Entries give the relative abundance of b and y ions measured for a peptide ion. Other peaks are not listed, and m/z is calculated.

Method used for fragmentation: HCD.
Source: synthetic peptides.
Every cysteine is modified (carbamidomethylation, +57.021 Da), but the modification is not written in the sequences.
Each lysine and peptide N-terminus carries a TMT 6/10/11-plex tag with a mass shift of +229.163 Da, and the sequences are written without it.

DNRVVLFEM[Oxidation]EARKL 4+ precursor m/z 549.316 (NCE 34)
132.102	20	y1
308.174	200	b3++
345.197	999	b1
357.708	30	b4++
358.753	889	y4++
407.243	60	b5++
423.274	40	y5++
459.240	20	b2
463.785	110	b6++
489.360	110	y2
496.792	70	y6++
537.319	110	b7++
561.313	20	y7++
601.840	260	b8++
617.356	390	y13+++
634.847	70	y8++
675.358	60	b9++
691.389	60	y9++
739.879	50	b10++
740.923	40	y10++
790.458	20	y11++

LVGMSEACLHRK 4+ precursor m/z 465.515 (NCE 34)
266.692	30	y2++
314.855	20	y5+++
335.222	60	y3++
338.534	40	y6+++
343.254	280	b1
376.276	400	y1
381.548	20	y7+++
391.764	80	y4++
410.559	40	y8+++
442.323	180	b2
471.779	300	y5++
499.344	949	b3
507.297	969	y6++
571.819	480	y7++
615.335	999	y8++
630.385	220	b4
680.855	40	y9++
709.366	70	y10++
717.417	70	b5
846.459	20	b6

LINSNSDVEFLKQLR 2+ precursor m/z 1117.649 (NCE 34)
175.119	320	y1
343.254	999	b1
416.262	80	y3
456.338	450	b2
570.381	270	b3
631.395	100	y8++
657.413	110	b4
771.456	140	b5
773.519	80	y4
832.962	50	y12++
886.604	80	y5
910.022	120	b12++
946.526	110	y14++
973.515	410	b7
974.051	100	b13++
1030.593	120	b14++
1033.672	260	y6
1072.584	100	b8
1162.715	190	y7
1201.626	130	b9
1261.783	589	y8
1348.695	70	b10
1376.810	80	y9
1463.842	120	y10
1577.885	80	y11
1664.917	130	y12
1778.960	310	y13
1892.044	230	y14

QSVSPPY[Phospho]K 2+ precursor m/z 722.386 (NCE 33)
358.229	420	b1
376.276	150	y1
407.209	50	y4++
445.261	300	b2
544.329	500	b3
619.305	40	y2
631.361	999	b4
716.358	170	y3
728.414	20	b5
813.411	999	y4
900.443	320	y5
999.511	50	y6
1068.496	20	b7
1086.543	150	y7

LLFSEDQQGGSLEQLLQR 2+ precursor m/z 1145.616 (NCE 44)
175.119	300	y1
303.178	70	y2
343.254	999	b1
416.262	70	y3
456.338	529	b2
529.346	60	y4
603.407	270	b3
657.404	150	y5
690.439	120	b4
786.447	40	y6
819.481	120	b5
899.531	30	y7
934.508	280	b6
986.563	20	y8
1043.584	30	y9
1062.567	90	b7
1100.606	70	y10
1190.625	30	b8
1228.664	30	y11
1247.647	20	b9
1304.668	20	b10
1356.723	110	y12
1391.700	20	b11
1471.750	30	y13
1687.825	20	y15
1834.893	10	y16

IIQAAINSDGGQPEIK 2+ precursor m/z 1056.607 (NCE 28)
343.254	440	b1
376.276	549	y1
456.338	450	b2
489.360	250	y2
584.397	310	b3
655.434	380	b4
715.455	999	y4
726.471	509	b5
839.555	519	b6
843.514	60	y5
885.483	40	y15++
900.535	80	y6
953.598	200	b7
957.557	749	y7
1040.630	60	b8
1072.584	110	y8
1155.657	480	b9
1159.616	160	y9
1212.679	50	b10
1269.700	90	b11
1273.659	380	y10
1386.743	260	y11
1397.759	480	b12
1457.780	200	y12
1528.817	140	y13
1623.854	60	b14
1656.875	60	y14
1736.938	130	b15